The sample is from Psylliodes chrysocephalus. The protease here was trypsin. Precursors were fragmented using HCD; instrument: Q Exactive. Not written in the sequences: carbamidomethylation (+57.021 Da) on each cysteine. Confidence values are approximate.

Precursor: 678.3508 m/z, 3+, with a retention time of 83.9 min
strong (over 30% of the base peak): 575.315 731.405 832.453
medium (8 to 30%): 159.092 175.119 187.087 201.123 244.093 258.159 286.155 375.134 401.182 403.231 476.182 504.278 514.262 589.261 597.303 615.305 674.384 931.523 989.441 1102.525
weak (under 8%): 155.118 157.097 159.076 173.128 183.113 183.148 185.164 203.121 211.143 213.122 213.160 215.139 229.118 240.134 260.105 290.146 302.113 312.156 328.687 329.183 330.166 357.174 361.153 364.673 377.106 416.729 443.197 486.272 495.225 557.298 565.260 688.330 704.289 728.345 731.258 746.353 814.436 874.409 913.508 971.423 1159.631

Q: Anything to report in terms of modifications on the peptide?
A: No modifications to list.

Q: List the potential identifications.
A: VWDITMQDLVTGVATLDR
Conf.: 99%
Alternative assignments: none

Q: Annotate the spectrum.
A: 157.097 [internal GV], 159.076 [internal TG], 159.092 [Imm-W], 173.128 [internal VT-CO], 175.119 [y1], 183.113 [internal VT-H2O], 185.164 [internal LV-CO], 201.123 [internal VT], 213.160 [internal LV], 215.139 [internal IT], 229.118 [internal DI], 244.093 [internal QD], 258.159 [a2], 260.105 [internal MQ], 286.155 [b2], 290.146 [y2], 302.113 [internal WD], 312.156 [internal DIT-H2O], 328.687 [y6-H2O²⁺], 329.183 [y6-NH3²⁺], 330.166 [internal DIT], 357.174 [internal QDL], 361.153 [internal TMQ], 375.134 [internal MQD], 401.182 [b3], 403.231 [y3], 416.729 [y8²⁺], 476.182 [internal TMQD], 486.272 [y4-H2O], 504.278 [y4], 514.262 [b4], 575.315 [y5], 597.303 [b5-H2O], 674.384 [y6], 728.345 [b6-H2O], 731.405 [y7], 746.353 [b6], 814.436 [y8-H2O], 832.453 [y8], 874.409 [b7], 913.508 [y9-H2O], 931.523 [y9], 971.423 [b8-H2O], 989.441 [b8], 1102.525 [b9], 1159.631 [y11]

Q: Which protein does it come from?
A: Phosphoribosylformylglycinamidine synthase (PSYICH_LOCUS4758, A0A9P0CKA6), residues 801 to 818.

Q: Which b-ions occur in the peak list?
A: b2, b3, b4, b6, b7, b8 and b9.

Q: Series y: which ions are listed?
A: y1, y2, y3, y4, y5, y6, y7, y8, y9 and y11.

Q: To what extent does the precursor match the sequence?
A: +0.3 ppm, based on a calculated m/z of 678.3506.